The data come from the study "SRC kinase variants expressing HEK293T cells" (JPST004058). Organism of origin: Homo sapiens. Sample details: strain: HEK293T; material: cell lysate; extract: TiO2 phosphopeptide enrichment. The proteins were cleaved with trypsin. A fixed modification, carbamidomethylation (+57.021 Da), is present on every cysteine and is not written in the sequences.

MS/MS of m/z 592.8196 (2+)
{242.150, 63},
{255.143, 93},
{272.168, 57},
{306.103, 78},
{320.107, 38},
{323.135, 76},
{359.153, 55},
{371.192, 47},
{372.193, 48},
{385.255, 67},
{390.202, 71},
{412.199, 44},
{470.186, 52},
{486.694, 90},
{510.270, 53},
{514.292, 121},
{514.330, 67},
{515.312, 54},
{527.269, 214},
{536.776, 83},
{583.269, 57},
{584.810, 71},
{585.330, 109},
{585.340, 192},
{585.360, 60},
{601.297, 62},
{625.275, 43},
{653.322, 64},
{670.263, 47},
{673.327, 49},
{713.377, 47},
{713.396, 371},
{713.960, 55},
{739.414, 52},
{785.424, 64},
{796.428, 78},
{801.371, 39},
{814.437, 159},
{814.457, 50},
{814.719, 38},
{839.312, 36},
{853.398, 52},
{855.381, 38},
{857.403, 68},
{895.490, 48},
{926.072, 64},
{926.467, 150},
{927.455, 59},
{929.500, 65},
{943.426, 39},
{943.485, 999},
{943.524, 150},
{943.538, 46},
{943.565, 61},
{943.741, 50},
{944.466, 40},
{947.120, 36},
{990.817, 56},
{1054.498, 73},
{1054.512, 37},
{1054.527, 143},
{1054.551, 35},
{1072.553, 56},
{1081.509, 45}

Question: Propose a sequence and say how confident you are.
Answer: IQETQAELPR - 0.99

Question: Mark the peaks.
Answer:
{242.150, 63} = b2,
{255.143, 93} = y2-NH3,
{272.168, 57} = y2,
{306.103, 78} = n/a,
{320.107, 38} = n/a,
{323.135, 76} = n/a,
{359.153, 55} = internal-QET,
{371.192, 47} = b3,
{372.193, 48} = n/a,
{385.255, 67} = y3,
{390.202, 71} = n/a,
{412.199, 44} = n/a,
{470.186, 52} = n/a,
{486.694, 90} = n/a,
{510.270, 53} = n/a,
{514.292, 121} = y4,
{514.330, 67} = n/a,
{515.312, 54} = n/a,
{527.269, 214} = y9-H2O 2+,
{536.776, 83} = n/a,
{583.269, 57} = b5-NH3,
{584.810, 71} = n/a,
{585.330, 109} = n/a,
{585.340, 192} = y5,
{585.360, 60} = n/a,
{601.297, 62} = n/a,
{625.275, 43} = n/a,
{653.322, 64} = b6-H2O,
{670.263, 47} = n/a,
{673.327, 49} = n/a,
{713.377, 47} = n/a,
{713.396, 371} = y6,
{713.960, 55} = n/a,
{739.414, 52} = n/a,
{785.424, 64} = n/a,
{796.428, 78} = y7-H2O,
{801.371, 39} = n/a,
{814.437, 159} = y7,
{814.457, 50} = n/a,
{814.719, 38} = n/a,
{839.312, 36} = n/a,
{853.398, 52} = n/a,
{855.381, 38} = n/a,
{857.403, 68} = n/a,
{895.490, 48} = n/a,
{926.072, 64} = n/a,
{926.467, 150} = y8-NH3,
{927.455, 59} = n/a,
{929.500, 65} = n/a,
{943.426, 39} = n/a,
{943.485, 999} = y8,
{943.524, 150} = n/a,
{943.538, 46} = n/a,
{943.565, 61} = n/a,
{943.741, 50} = n/a,
{944.466, 40} = n/a,
{947.120, 36} = n/a,
{990.817, 56} = n/a,
{1054.498, 73} = n/a,
{1054.512, 37} = y9-NH3,
{1054.527, 143} = n/a,
{1054.551, 35} = n/a,
{1072.553, 56} = n/a,
{1081.509, 45} = n/a

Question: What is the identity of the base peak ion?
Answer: The ion observed at m/z 943.485 is y8. It represents the last 8 residues (ETQAELPR), charge 1+.

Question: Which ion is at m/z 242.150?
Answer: The ion observed at m/z 242.150 is b2. It represents the first 2 residues (IQ), charge 1+.

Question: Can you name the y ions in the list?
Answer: y2, y3, y4, y5, y6, y7 and y8.